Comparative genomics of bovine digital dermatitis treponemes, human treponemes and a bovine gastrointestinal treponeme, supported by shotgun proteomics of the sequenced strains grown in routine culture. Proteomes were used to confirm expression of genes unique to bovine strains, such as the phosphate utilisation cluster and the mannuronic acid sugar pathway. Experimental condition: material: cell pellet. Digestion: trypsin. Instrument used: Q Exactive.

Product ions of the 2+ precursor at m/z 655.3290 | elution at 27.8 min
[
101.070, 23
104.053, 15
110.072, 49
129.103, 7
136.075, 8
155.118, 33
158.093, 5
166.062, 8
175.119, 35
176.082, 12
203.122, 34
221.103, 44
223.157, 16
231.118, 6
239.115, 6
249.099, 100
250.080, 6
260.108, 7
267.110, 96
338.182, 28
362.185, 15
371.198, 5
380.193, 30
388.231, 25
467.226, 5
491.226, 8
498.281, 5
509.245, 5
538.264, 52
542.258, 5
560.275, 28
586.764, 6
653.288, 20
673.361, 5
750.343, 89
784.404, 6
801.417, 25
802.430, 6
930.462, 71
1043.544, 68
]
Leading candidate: EHIEQIGDNVR
Probability: 99%
Theoretical neutral mass: 1308.6422 Da
Intensity explained: 59%
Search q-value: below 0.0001
From protein: Tryptophan--tRNA ligase (trpS, A0A0B7GX31)
Position in protein: 54-64
Precursor neutral mass: 1308.643 Da
Stretches of unproven order: E1-H2, G7-D8, N9-V10
Fragment assignments: 175.119 [y1] | 388.231 [y3] | 560.275 [y5] | 673.361 [y6] | 801.417 [y7] | 930.462 [y8] | 1043.544 [y9] | 267.110 [b2] | 380.193 [b3] | 158.093 [y1-NH3] | 371.198 [y3-NH3] | 784.404 [y7-NH3] | 249.099 [b2-H2O] | 362.185 [b3-H2O] | 491.226 [b4-H2O] | 239.115 [a2] | 101.070 [imm. Q] | 110.072 [imm. H]
Probably mixed in: VMQSDPDAEYR [z=2] - 231.118 [b2] | 338.182 [y2] | 467.226 [y3] | 538.264 [y4] | 653.288 [y5] | 750.343 [y6]